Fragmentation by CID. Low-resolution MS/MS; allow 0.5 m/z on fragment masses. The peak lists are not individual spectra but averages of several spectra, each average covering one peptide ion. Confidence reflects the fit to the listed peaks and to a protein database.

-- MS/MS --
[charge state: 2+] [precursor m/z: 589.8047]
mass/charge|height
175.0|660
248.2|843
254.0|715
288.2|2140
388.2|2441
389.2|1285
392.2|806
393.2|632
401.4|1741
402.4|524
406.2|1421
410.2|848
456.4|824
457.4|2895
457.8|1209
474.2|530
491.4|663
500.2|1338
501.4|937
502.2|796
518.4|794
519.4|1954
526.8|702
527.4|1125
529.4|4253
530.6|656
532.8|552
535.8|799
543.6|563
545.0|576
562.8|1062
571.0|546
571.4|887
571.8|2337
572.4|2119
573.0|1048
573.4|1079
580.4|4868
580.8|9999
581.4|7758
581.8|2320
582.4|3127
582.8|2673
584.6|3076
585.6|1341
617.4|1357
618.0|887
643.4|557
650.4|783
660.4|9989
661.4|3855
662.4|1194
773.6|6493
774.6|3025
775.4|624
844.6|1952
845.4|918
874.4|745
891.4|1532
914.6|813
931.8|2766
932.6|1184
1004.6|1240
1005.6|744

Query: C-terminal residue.
R, arginine.

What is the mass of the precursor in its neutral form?
A neutral mass of 1177.595 Da follows from (m/z − 1.00728) × 2.

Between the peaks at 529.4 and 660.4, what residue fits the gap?
Spacing 131.0 -> methionine (M), residue mass 131.0.

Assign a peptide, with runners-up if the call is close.
C(+57.02)SSAIMQIIR (very strong, 99%)

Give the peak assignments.
- 580.8: precursor-H2O^2+
- 660.4: y5
- 773.6: y6
- 529.4: y4
- 661.4: y5 iso1
- 774.6: y6 iso1
- 931.8: y8
- 388.2: b4-H2O
- 288.2: y2
- 519.4: b5
- 844.6: y7
- 401.4: y3
- 891.4: b8
- 406.2: b4
- 1004.6: b9
- 845.4: y7 iso1
- 248.2: b2
- 914.6: y8-NH3
- 650.4: b6
- 874.4: b8-NH3
- 1005.6: b9 iso1
- 491.4: a5
- 175.0: y1
- 530.6: y4 iso1
- 643.4: y5-NH3
- 402.4: y3 iso1

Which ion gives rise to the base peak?
For m/z 580.8, the assignment is precursor-H2O^2+: the whole peptide after loss of water.

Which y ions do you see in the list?
y1, y2, y3, y4, y5, y6, y7 and y8.

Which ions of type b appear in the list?
b2, b4, b5, b6, b8 and b9.

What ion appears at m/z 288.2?
m/z 288.2: y2, the last 2 residues (IR), charge 1+.